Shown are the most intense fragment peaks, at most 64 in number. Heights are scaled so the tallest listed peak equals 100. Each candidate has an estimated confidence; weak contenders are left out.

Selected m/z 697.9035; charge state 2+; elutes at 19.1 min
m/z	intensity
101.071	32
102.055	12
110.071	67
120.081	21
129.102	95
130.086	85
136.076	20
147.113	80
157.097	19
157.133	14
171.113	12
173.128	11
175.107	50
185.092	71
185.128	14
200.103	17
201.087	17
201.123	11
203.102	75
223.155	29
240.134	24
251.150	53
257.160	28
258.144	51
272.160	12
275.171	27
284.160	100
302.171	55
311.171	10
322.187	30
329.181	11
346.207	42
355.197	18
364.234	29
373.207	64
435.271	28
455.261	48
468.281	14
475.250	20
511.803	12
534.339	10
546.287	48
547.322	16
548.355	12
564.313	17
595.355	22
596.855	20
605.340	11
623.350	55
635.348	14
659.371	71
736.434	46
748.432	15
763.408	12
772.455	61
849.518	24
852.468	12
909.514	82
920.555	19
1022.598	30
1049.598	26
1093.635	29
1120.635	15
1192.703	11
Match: TTVALHIIAEAQK
Match confidence: 99%
Next best: none
PTMs: none | Molecular formula: C62H107N17O19 | Calculated monoisotopic mass: 1393.7929 Da | Precursor mass error: -0.3 ppm | Explained intensity: 91% | Cleavages seen: 11 of 12 | Precursor neutral mass: 1393.792 Da | Order not fixed by the main ion series: none
Ion assignments: {"101.071": "immonium Q", "102.055": "immonium E", "110.071": "immonium H", "129.102": "y1-H2O", "130.086": "y1-NH3", "147.113": "y1", "157.133": "int. AL-CO", "171.113": "int. VA", "173.128": "int. TV-CO", "175.107": "a2", "185.092": "b2-H2O", "185.128": "int. AL", "200.103": "int. AQ", "201.087": "int. AE", "201.123": "int. TV", "203.102": "b2", "223.155": "int. LH-CO", "251.150": "int. LH", "257.160": "y2-H2O", "258.144": "y2-NH3", "272.160": "int. TVA", "275.171": "y2", "284.160": "b3-H2O", "302.171": "b3", "322.187": "int. ALH", "329.181": "y3-NH3", "346.207": "y3", "355.197": "b4-H2O", "364.234": "int. LHI", "373.207": "b4", "435.271": "int. ALHI", "455.261": "y8++", "468.281": "b5-H2O", "475.250": "y4", "511.803": "y9++", "546.287": "y5", "547.322": "y10++", "595.355": "a6", "596.855": "y11++", "605.340": "b6-H2O", "623.350": "b6", "659.371": "y6", "736.434": "b7", "772.455": "y7", "849.518": "b8", "909.514": "y8", "920.555": "b9", "1022.598": "y9", "1049.598": "b10", "1093.635": "y10", "1120.635": "b11", "1192.703": "y11"}

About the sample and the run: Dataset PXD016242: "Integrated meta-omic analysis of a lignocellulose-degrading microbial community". Recorded for this sample: organism: SEM1b microbial consortium (Ruminiclostridium thermocellum, Coprothermobacter proteolyticus, Methanothermobacter thermautotrophicus and others); material: cells from culture; medium: spruce cellulose medium; time: 13 h. Enzyme used for proteolysis: trypsin. How were the spectra acquired? On Q Exactive, using HCD.